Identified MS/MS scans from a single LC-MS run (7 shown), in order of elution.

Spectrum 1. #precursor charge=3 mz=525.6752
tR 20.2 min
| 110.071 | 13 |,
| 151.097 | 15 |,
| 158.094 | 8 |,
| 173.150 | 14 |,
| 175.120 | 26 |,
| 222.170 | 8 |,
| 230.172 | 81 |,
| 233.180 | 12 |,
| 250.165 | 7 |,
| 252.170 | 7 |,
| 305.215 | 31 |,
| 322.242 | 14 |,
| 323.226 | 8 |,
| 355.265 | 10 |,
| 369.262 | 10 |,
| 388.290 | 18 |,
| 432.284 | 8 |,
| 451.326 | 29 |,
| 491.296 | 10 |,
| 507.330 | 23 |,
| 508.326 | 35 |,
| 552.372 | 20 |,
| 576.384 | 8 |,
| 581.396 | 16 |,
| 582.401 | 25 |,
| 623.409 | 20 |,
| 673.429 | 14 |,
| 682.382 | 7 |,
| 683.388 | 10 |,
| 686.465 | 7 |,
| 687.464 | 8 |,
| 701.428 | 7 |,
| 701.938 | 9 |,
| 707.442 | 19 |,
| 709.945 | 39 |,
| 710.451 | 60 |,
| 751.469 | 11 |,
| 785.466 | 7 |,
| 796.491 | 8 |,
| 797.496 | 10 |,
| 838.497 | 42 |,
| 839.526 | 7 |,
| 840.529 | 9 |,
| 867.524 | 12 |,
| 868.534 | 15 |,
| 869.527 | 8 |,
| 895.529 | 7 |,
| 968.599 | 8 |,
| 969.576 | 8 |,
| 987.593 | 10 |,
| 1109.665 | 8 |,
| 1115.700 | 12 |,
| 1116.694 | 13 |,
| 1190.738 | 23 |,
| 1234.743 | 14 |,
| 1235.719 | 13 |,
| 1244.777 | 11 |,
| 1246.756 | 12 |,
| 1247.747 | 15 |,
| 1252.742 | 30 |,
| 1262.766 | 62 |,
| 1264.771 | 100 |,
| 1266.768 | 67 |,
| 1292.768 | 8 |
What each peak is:
y1	451.326
y2	552.372
y3	623.409
y4	710.451
y6	838.497
b1²⁺	369.262
whole tag	305.215
Peptide: [TMTpro]-K[TMTpro]GASATK[TMTpro] - good, 90%
PTMs: a TMTpro tag on the N-terminus, a TMTpro tag on K1 and a TMTpro tag on K7
Backbone bonds with an ion: 5 of 6
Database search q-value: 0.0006
Stretches of unproven order: G2-A3

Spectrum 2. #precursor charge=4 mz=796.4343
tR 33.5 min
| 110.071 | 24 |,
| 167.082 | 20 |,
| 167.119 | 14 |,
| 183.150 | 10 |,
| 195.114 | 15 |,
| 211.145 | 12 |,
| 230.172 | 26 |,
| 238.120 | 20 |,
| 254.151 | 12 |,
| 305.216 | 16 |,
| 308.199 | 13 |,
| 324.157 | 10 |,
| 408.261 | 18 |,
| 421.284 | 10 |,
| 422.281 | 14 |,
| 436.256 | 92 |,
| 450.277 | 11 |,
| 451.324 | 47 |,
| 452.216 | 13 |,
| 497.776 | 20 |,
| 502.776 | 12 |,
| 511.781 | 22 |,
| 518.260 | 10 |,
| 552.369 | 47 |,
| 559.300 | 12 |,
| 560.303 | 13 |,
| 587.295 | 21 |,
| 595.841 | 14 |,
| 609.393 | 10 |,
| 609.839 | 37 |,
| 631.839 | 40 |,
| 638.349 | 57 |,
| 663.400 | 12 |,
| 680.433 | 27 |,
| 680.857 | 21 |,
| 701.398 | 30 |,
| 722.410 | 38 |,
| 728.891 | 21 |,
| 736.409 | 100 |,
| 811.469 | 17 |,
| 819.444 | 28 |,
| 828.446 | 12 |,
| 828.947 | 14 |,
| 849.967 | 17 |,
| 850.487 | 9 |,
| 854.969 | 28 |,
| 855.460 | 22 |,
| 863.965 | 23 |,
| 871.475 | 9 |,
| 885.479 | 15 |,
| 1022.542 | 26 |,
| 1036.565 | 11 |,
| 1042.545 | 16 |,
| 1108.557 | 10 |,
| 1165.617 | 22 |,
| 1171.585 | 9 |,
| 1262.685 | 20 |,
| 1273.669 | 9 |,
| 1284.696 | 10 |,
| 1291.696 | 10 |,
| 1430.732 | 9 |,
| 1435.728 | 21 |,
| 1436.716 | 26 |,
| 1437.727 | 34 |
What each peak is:
y1	451.324
y2	552.369
y3	680.433
y4	811.469
y7	1165.617
y8	1262.685
y8²⁺	631.839
y10²⁺	728.891
b1	436.256
b4	701.398
b6	885.479
b7	1022.542
b7²⁺	511.781
b8²⁺	560.303
b9²⁺	609.839
b10²⁺	638.349
b12²⁺	736.409
b14²⁺	828.446
b15²⁺	863.965
y3-NH3	663.400
b7-H2O²⁺	502.776
b14-H2O²⁺	819.444
b15-H2O²⁺	854.969
a1	408.261
internal PP-CO	167.119
internal PP	195.114
internal PVG	254.151
internal PPE	324.157
internal PPEQ	452.216
internal PPPPE	518.260
internal PPAPSH	587.295
immonium H	110.071
whole tag	305.216
b14²⁺ 13C	828.947
Peptide: [TMTpro]-MPPAPSHPVGPVPSAPPPPEQMQTK[TMTpro] - firm, 99%
PTMs: a TMTpro tag on the N-terminus and a TMTpro tag on K25
Backbone bonds with an ion: 16 of 24
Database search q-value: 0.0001
Stretches of unproven order: P2-A4, P5-S6, P11-V12, P13-S14, P19-Q21

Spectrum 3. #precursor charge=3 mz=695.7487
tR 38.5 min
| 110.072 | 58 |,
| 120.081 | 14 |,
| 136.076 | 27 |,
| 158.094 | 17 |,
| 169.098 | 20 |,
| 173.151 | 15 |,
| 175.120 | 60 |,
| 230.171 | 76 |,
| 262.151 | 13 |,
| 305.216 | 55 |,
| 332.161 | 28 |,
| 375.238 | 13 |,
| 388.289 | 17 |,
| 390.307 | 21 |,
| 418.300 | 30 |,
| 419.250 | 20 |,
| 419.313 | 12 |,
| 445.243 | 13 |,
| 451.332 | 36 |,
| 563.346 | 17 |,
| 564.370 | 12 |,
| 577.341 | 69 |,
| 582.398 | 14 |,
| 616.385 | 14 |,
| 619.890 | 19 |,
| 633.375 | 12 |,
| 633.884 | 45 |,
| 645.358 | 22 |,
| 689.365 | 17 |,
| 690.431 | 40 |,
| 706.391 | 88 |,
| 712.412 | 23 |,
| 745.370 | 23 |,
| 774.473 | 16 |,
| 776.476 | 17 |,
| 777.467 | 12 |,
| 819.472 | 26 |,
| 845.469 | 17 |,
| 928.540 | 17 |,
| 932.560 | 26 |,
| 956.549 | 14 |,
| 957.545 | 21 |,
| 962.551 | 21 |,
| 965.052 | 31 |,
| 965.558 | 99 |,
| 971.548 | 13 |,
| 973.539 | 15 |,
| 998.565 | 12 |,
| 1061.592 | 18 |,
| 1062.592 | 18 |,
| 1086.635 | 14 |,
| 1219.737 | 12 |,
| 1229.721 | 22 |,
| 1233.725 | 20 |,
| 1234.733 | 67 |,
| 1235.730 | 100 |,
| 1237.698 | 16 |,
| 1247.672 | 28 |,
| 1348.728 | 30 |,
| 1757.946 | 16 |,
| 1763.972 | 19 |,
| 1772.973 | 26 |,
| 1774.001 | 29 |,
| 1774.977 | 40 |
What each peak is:
y1	175.120
y2	262.151
y3	375.238
y6	706.391
y7	819.472
y8	932.560
y9	1061.592
y11	1247.672
y12	1348.728
b5²⁺	577.341
b6²⁺	633.884
b7²⁺	690.431
b9²⁺	774.473
y1-NH3	158.094
y6-NH3	689.365
internal PAY	332.161
internal LPAY	445.243
immonium Y	136.076
whole tag	305.216
y9 13C	1062.592
Peptide: [TMTpro]-K[TMTpro]TGEEILPAYLSR - firm, 99%
PTMs: a TMTpro tag on the N-terminus and a TMTpro tag on K1
Backbone bonds with an ion: 10 of 12
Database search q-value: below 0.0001
Stretches of unproven order: G3-E4, P8-A9

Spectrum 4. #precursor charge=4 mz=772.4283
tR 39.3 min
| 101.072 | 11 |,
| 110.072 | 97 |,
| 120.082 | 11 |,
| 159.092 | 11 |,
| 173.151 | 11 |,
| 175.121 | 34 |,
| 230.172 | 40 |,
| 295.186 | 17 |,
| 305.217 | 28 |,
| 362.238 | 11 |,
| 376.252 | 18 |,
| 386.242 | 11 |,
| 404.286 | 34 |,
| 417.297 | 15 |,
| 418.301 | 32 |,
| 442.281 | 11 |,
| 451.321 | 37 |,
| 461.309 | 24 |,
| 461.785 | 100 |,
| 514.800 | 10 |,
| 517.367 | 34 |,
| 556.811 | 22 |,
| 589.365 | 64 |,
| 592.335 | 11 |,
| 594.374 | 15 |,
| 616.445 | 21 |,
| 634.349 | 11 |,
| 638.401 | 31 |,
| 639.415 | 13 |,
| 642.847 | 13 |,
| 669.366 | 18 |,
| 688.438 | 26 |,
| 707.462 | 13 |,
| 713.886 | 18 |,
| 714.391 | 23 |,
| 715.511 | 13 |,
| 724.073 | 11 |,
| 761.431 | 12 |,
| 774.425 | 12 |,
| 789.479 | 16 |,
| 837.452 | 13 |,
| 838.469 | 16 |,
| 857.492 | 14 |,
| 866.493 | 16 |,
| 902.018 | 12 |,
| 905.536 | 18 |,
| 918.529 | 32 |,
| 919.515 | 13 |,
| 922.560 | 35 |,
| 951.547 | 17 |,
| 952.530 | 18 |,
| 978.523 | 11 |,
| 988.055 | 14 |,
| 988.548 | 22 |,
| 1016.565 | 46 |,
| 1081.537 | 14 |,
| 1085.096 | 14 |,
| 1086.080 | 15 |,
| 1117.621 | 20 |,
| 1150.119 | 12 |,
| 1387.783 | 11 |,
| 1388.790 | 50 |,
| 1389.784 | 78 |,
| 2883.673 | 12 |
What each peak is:
y1	175.121
y4	442.281
y6	638.401
y8	922.560
y8²⁺	461.785
y13²⁺	774.425
y15²⁺	866.493
y16²⁺	902.018
y17²⁺	952.530
y18²⁺	988.055
y19²⁺	1016.565
y20²⁺	1085.096
b1	362.238
b2	461.309
b3	589.365
b4	688.438
b5	789.479
b6	918.529
b8²⁺	556.811
b9²⁺	592.335
b10²⁺	642.847
b12²⁺	713.886
y8-NH3	905.536
y10-NH3	1117.621
y15-H2O²⁺	857.492
b10-NH3²⁺	634.349
b11-H2O²⁺	669.366
b13-H2O²⁺	761.431
immonium Q	101.072
immonium H	110.072
immonium W	159.092
whole tag	305.217
b12²⁺ 13C	714.391
y18²⁺ 13C	988.548
Peptide: [TMTpro]-GVQVTEHGATAALVQWPDQRPVPGIR - firm, 99%
PTMs: a TMTpro tag on the N-terminus
Backbone bonds with an ion: 17 of 25
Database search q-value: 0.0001
Stretches of unproven order: V14-D18, Q19-R20, P21-V22, P23-I25

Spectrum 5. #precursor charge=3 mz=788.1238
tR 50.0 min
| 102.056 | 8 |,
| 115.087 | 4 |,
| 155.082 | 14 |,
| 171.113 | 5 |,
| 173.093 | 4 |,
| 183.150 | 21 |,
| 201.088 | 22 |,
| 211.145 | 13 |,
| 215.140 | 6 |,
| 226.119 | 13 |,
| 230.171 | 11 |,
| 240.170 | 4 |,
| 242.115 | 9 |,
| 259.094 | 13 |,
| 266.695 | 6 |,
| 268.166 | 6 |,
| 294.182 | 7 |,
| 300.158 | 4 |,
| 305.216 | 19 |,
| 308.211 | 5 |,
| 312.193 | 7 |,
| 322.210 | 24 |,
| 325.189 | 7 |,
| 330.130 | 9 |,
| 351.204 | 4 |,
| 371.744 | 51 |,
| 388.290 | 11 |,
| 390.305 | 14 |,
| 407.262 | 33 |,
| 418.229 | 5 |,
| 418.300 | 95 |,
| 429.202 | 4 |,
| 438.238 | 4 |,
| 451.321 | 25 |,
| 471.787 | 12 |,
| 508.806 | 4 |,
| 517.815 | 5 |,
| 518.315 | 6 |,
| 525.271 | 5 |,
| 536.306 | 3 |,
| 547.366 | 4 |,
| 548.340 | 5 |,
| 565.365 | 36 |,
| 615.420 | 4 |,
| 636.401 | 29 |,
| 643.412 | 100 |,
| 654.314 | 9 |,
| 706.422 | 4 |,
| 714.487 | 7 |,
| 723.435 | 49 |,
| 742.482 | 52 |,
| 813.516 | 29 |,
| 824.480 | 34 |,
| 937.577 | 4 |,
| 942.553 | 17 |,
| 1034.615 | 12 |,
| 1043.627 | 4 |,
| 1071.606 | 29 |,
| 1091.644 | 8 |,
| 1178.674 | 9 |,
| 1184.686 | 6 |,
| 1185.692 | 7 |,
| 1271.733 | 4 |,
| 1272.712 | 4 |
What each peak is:
y1	451.321
y2	565.365
y3	636.401
y4	723.435
y5	824.480
y6	937.577
y7	1034.615
y7²⁺	517.815
y8	1091.644
y9	1178.674
b1	418.300
b3	643.412
b4	742.482
b5	813.516
b6	942.553
b7	1071.606
b8	1184.686
b9	1271.733
y2-NH3	548.340
y7-H2O²⁺	508.806
a1	390.305
a3	615.420
a4	714.487
internal GP	155.082
internal VA	171.113
internal AE-CO	173.093
internal PL-CO	183.150
internal AE	201.088
internal PL	211.145
internal LT	215.140
internal PQ	226.119
internal SGP	242.115
internal EE	259.094
internal GPL	268.166
internal PLT-H2O	294.182
internal VAE	300.158
internal PLT	312.193
internal PQV	325.189
internal AEE	330.130
internal VAEE	429.202
internal PQVAE	525.271
internal PQVAEE	654.314
immonium E	102.056
whole tag	305.216
y7²⁺ 13C	518.315
b8 13C	1185.692
Peptide: [TMTpro]-LPQVAEEISGPLTSANK[TMTpro] - firm, 99%
PTMs: a TMTpro tag on the N-terminus and a TMTpro tag on K17
Backbone bonds with an ion: 15 of 16
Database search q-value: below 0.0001
Stretches of unproven order: P2-Q3

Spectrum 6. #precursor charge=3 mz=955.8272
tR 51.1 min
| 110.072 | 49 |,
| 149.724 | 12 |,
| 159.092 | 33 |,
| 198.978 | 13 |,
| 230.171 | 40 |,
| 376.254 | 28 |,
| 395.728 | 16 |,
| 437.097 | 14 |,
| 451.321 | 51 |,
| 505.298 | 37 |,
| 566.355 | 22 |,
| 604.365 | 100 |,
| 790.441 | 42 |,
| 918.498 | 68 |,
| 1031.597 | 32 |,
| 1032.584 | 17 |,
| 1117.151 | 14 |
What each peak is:
y1	451.321
y2	566.355
b1	376.254
b2	505.298
b3	604.365
b4	790.441
b5	918.498
b6	1031.597
immonium H	110.072
immonium W	159.092
Peptide: [TMTpro]-AEVWQLLAGC[Carbamidomethyl]HDNQEMLDK[TMTpro] - good, 90%
PTMs: a TMTpro tag on the N-terminus, carbamidomethylation on C10 and a TMTpro tag on K19
Backbone bonds with an ion: 8 of 18
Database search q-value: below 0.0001
Stretches of unproven order: L7-L17

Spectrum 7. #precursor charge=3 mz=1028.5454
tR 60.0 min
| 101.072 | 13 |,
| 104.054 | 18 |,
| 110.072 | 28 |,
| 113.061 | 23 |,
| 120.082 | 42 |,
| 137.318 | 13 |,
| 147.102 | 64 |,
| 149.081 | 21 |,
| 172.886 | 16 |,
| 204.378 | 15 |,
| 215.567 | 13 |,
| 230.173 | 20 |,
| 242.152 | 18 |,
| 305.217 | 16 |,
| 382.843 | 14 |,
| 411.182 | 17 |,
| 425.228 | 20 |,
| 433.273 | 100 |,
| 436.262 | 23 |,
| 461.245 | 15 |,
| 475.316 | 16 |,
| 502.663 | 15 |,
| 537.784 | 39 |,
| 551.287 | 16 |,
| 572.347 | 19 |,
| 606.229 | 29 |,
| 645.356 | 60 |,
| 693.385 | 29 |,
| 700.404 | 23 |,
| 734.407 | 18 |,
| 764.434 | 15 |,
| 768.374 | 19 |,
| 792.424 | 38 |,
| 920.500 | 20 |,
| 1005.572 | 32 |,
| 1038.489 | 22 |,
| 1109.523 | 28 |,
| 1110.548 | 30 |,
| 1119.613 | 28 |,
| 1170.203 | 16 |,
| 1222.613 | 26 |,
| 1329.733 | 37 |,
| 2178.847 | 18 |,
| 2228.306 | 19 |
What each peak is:
y5	572.347
y6	700.404
y9	1005.572
y10	1119.613
y12	1329.733
b1	433.273
b3	645.356
b4	792.424
b6	1038.489
b7	1109.523
b8	1222.613
internal LQ	242.152
immonium Q	101.072
immonium M	104.054
immonium H	110.072
immonium F	120.082
whole tag	305.217
Peptide: [TMTpro]-QPDFMDALQGFLSPLNPAHQLGNLR - good, 90%
PTMs: a TMTpro tag on the N-terminus
Backbone bonds with an ion: 11 of 24
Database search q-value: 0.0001
Stretches of unproven order: P2-D3, M5-D6, Q9-S13, P14-L15, P17-H19, L21-R25

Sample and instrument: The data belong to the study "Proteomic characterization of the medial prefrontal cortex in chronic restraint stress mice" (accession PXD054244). Derived from Mus musculus. Recorded for this sample: material: medial prefrontal cortex. Protein cleavage by trypsin. Instrument = Orbitrap Fusion Lumos.